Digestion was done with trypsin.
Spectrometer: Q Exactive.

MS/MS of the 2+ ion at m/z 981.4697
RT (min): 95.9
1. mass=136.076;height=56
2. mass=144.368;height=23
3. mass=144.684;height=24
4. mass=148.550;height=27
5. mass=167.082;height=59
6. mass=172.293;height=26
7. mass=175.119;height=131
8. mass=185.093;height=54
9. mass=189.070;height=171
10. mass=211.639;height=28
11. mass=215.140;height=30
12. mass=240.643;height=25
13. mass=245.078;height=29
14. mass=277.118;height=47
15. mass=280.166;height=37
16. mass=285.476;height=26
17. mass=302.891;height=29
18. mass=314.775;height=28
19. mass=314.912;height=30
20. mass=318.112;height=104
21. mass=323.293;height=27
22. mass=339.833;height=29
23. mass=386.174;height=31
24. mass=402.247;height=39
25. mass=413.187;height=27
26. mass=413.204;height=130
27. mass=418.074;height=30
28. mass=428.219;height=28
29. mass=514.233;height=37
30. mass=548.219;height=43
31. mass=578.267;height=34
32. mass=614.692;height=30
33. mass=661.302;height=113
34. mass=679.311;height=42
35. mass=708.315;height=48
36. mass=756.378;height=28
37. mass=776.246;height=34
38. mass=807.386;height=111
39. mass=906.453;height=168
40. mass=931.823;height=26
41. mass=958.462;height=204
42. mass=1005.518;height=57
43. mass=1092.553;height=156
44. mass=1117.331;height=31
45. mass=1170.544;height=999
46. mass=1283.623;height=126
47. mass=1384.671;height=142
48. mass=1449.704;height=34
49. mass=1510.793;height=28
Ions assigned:
mz,ion
175.119,y1
402.247,y3
958.462,y7
1170.544,y9
1283.623,y10
1384.671,y11
189.070,b2
318.112,b3
578.267,b5
679.311,b6
661.302,b6-H2O
215.140,int. LT
277.118,int. EF
136.076,imm Y
Proposed sequence: GMEFLTIPDTYYENLR
Reliability: 0.99
Calculated monoisotopic mass: 1960.9241 Da
Precursor error: +0.4 ppm
Measured neutral mass: 1960.925 Da